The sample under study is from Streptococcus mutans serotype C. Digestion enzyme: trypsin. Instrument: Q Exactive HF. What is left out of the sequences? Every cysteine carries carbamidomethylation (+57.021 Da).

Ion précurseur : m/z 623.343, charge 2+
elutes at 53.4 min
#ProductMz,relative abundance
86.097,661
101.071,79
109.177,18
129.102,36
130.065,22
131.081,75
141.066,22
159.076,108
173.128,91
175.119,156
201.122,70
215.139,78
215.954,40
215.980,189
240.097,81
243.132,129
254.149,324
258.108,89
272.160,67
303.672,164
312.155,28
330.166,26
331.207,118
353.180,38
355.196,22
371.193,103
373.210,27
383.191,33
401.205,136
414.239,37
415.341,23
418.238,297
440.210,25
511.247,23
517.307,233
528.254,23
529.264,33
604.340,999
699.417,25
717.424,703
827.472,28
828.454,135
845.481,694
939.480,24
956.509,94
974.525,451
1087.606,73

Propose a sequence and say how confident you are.
ASLEQLSVSGVR
Confidence in the match: 99%
Alternative assignments: none found

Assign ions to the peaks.
86.097 is imm(L/I) | 101.071 is imm(Q) | 131.081 is a2 | 141.066 is b2-H2O | 159.076 is b2 | 173.128 is internal-SL-CO | 175.119 is y1 | 201.122 is internal-SL | 215.139 is internal-LE-CO | 240.097 is internal-EQ-H2O | 243.132 is internal-LE | 254.149 is b3-H2O | 258.108 is internal-EQ | 272.160 is b3 | 312.155 is internal-SLE-H2O | 330.166 is internal-SLE | 331.207 is y3 | 353.180 is internal-LEQ-H2O | 371.193 is internal-LEQ | 373.210 is a4 | 383.191 is b4-H2O | 401.205 is b4 | 414.239 is y8-H2O^2 | 418.238 is y4 | 511.247 is b5-H2O | 517.307 is y5 | 529.264 is b5 | 604.340 is y6 | 699.417 is y7-H2O | 717.424 is y7 | 827.472 is y8-H2O | 845.481 is y8 | 956.509 is y9-H2O | 974.525 is y9 | 1087.606 is y10